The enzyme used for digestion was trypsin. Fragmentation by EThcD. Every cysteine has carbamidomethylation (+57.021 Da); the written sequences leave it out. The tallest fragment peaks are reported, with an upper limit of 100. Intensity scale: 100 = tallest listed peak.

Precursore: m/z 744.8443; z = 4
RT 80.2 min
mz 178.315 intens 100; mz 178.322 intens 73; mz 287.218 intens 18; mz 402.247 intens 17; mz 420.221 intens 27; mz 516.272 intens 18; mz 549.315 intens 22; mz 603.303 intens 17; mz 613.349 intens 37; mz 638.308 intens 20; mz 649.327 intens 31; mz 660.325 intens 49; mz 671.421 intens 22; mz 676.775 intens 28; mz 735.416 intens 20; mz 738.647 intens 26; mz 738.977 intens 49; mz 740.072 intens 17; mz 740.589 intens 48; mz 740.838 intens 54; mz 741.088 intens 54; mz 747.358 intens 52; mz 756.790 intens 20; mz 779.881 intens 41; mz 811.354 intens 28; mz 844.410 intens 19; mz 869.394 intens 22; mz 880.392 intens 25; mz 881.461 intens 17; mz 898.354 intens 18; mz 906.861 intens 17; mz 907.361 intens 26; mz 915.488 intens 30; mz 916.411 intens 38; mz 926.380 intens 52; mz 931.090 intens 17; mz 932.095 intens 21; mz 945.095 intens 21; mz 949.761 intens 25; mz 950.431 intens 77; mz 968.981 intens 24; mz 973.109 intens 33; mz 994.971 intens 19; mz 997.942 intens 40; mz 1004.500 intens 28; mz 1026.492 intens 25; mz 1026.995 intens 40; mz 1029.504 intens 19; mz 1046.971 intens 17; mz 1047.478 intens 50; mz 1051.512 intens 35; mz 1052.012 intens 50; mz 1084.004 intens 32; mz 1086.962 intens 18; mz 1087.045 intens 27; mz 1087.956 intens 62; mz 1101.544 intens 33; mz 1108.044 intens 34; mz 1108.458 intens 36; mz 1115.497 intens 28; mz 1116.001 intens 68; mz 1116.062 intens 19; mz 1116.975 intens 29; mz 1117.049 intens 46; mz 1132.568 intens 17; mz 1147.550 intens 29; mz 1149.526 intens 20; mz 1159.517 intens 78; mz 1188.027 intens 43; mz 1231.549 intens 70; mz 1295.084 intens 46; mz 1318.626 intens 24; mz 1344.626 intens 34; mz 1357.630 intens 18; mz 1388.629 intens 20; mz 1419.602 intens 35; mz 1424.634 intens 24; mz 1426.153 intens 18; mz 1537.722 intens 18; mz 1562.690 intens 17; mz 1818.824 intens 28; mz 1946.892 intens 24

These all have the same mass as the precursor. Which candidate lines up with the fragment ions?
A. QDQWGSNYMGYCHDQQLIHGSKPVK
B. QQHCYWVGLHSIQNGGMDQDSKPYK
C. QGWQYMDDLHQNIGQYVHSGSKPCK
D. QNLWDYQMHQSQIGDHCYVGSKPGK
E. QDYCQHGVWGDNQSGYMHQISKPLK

C, namely QGWQYMDDLHQNIGQYVHSGSKPCK. Matches (b, y, c and z ions) = 3 for A, 3 for B, 23 for C, 4 for D and 3 for E.

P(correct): 99%
Annotation: {"z4": 516.272, "z5": 603.303, "z6": 660.325, "p-NH3(4+)": 740.589, "p-NH3(4+) M+1": 740.838, "p-NH3(4+) M+2": 741.088, "z7": 747.358, "z14(2+)": 779.881, "c6": 811.354, "c15(2+)": 916.411, "c7": 926.380, "y23(3+)": 931.090, "c24(3+)": 949.761, "z17(2+)": 968.981, "c16(2+)": 997.942, "z18(2+)": 1026.492, "z18(2+) M+1": 1026.995, "c17(2+)": 1047.478, "z19(2+)": 1084.004, "c18(2+)": 1116.001, "z10+H": 1147.550, "z20(2+)": 1149.526, "c19(2+)": 1159.517, "c20(2+)": 1188.027, "c21(2+)": 1231.549, "z22(2+)": 1295.084, "c11": 1419.602, "y24(2+)": 1424.634}